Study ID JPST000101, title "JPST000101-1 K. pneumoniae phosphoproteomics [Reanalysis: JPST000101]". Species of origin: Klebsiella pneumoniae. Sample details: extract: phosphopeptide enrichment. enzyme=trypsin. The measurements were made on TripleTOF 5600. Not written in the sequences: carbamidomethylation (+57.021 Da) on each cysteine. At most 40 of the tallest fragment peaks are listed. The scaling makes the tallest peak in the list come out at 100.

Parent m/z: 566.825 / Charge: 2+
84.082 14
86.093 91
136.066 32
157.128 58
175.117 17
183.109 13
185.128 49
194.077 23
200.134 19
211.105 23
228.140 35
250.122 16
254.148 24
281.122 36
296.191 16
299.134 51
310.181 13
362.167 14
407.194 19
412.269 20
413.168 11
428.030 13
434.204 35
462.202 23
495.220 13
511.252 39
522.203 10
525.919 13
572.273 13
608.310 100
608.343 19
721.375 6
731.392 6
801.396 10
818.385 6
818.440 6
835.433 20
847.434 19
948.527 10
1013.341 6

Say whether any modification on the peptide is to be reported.
Nope.

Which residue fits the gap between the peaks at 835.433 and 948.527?
Gap: 113.094 | Match: leucine or isoleucine (L/I) | Residue mass: 113.084

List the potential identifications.
#1 ALLNIPSNYK	near certain

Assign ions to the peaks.
mz,ion
84.08,immonium K-17
185.13,b2
299.13,int PSN
310.18,y2
407.19,y3-17
462.20,int PSNY
511.25,y4
608.31,y5
721.38,y6
835.43,y7
948.53,y8

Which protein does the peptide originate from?
Phosphoserine aminotransferase (serC, A6T700), residues 59 to 68.

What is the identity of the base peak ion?
m/z 608.310 is y5: the last 5 residues (PSNYK), charge 1+.